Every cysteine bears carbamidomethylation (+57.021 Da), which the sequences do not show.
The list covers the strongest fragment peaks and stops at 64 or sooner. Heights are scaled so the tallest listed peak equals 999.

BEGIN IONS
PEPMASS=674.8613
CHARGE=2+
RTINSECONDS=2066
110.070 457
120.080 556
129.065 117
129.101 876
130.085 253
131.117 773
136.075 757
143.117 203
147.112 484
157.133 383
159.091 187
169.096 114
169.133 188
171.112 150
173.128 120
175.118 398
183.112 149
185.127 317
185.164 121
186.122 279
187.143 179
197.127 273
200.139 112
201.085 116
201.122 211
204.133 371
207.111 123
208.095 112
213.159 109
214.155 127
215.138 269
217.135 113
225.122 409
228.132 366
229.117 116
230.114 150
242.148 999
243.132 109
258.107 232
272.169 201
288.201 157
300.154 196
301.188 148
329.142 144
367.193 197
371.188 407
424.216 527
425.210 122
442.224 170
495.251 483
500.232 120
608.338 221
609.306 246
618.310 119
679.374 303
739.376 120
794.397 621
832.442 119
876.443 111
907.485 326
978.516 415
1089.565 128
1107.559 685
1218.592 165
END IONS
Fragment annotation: int. AG = 129.07, y1-18 = 129.10, y1-17 = 130.09, imm. Y = 136.08, y1 = 147.11, int. AI-28 = 157.13, int. AI = 185.13, y2-18 = 186.12, int. EA = 201.09, int. ID-28 = 201.12, y2 = 204.13, a2 = 214.16, b2-17 = 225.12, int. ID = 229.12, int. QE-28 = 230.11, b2 = 242.15, int. QE = 258.11, int. AID = 300.15, int. QEA = 329.14, y3 = 367.19, b3 = 371.19, y4 = 424.22, b4 = 442.22, y5 = 495.25, y6 = 608.34, y12-18^2+ = 609.31, y12^2+ = 618.31, y7 = 679.37, y8 = 794.40, y9 = 907.49, y10 = 978.52, y11-18 = 1089.57, y11 = 1107.56, y12-17 = 1218.59
Interpretation: IQEAIDALAGYGK
Probability: 0.99
Mods: none
Monoisotopic mass: 1347.7034 Da
Precursor mass error: +3.4 ppm
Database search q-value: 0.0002

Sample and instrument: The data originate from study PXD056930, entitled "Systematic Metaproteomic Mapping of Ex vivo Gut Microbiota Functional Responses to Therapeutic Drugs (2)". Experimental condition: organism: human gut metagenome; material: feces (ex vivo cultured gut microbiota). Protease for the digest: trypsin. Spectra were acquired by HCD fragmentation; the instrument was Orbitrap Exploris 480.